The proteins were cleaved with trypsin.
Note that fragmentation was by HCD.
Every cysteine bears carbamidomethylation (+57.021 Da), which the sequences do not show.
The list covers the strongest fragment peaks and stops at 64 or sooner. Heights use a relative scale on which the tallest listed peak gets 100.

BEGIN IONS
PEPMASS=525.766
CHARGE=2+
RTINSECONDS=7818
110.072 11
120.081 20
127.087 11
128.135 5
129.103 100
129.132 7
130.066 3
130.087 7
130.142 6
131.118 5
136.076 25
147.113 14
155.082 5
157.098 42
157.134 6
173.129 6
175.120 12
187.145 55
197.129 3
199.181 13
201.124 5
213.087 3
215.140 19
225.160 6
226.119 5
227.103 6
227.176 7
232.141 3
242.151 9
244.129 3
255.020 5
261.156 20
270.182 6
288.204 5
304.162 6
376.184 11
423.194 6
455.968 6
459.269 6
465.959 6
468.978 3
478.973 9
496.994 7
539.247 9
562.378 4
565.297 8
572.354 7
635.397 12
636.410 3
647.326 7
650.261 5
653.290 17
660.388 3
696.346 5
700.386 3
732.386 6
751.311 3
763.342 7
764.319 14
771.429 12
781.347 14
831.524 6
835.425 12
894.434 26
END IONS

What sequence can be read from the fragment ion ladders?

The precursor m/z of 525.766 at charge 2+ translates to a neutral mass of 1049.517 Da.

We read the y series from the C-terminus, starting from water plus a proton (19.018):
y1 147.113: +128.095 = K
y2 261.156: +114.043 = N
y3 376.184: +115.028 = D
y4 539.247: +163.063 = Y
y5 653.290: +114.043 = N
y6 781.347: +128.057 = Q
y7 894.434: +113.087 = L/I
From the last y ion to the intact peptide (MH+): 156.09 = maybe R, or G + V; order not shown

b ladder, read from the N-terminal end, beginning with a proton (1.007):
b ion 157.098: +156.091 = maybe R, or G + V; order not shown
b ion 270.182: +113.084 = L/I

Reading, N- to C-terminus: (156.091 Da)LQNYDNK (unresolved stretches are given as masses). L stands for leucine or isoleucine, which have the same mass.

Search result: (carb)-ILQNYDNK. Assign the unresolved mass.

156.091: (carb)-I, 156.090 by calculation
Whole peptide: calculated 1049.514 Da, measured 1049.517.

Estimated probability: 99%
Fragment matches: a1 = 129.103 | y1-NH3 = 130.087 | Imm-Y = 136.076 | y1 = 147.113 | b1 = 157.098 | int LQ = 242.151 | y2-NH3 = 244.129 | y2 = 261.156 | b2 = 270.182 | y3 = 376.184 | y4 = 539.247 | y5 = 653.290 | y6-H2O = 763.342 | y6-NH3 = 764.319 | y6 = 781.347 | y7 = 894.434